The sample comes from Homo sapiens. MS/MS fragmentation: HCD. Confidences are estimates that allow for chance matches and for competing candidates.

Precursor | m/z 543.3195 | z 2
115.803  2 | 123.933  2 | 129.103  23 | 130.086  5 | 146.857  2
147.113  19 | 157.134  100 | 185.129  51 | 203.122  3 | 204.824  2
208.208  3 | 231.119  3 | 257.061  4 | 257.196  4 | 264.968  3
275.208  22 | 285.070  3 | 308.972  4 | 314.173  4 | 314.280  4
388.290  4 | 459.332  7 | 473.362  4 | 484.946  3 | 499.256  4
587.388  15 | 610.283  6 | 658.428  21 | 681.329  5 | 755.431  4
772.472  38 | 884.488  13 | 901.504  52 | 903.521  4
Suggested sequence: ALENAQAIKK
P(correct): 0.99
Error: +0.4 ppm; Bonds covered: 8 of 9; Protein: NLR family member X1 (NLRX1, Q86UT6); Location: 651-660; Neutral mass: 1084.624 Da
Peak annotations:
129.103  y1-H2O
130.086  y1-NH3
147.113  y1
157.134  a2
185.129  b2
257.196  y2-H2O
275.208  y2
314.173  b3
388.290  y3
459.332  y4
499.256  b5
587.388  y5
610.283  b6-NH3
658.428  y6
681.329  b7-NH3
755.431  y7-NH3
772.472  y7
884.488  y8-NH3
901.504  y8